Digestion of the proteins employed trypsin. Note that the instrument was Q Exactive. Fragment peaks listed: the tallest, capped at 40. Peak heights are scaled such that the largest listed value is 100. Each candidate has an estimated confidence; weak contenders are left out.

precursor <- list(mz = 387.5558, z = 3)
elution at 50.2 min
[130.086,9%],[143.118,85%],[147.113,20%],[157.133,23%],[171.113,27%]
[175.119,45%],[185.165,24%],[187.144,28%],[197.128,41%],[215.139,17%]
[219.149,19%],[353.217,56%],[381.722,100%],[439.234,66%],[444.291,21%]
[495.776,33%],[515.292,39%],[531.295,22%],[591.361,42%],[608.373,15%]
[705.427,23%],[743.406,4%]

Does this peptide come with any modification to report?
Yes, it carries deamidation on N4.

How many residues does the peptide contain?
11 residues in total.

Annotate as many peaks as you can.
a2	143.118
b2	171.113
y1	175.119
y7^2	381.722
y8^2	439.234
y9^2	495.776
y10^2	531.295

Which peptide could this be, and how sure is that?
* VAIN[Deamidated]GFGRIGR: 99%

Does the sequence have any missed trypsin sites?
Missed cleavage count: 1; located after R8.

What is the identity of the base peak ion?
The ion observed at m/z 381.722 is y7^2. It represents the last 7 residues (GFGRIGR), charge 2+.

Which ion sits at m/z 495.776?
Peak m/z 495.776 -> y9^2: the last 9 residues (INGFGRIGR), charge 2+.

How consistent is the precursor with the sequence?
Calculated m/z: 387.5560; error: -0.5 ppm.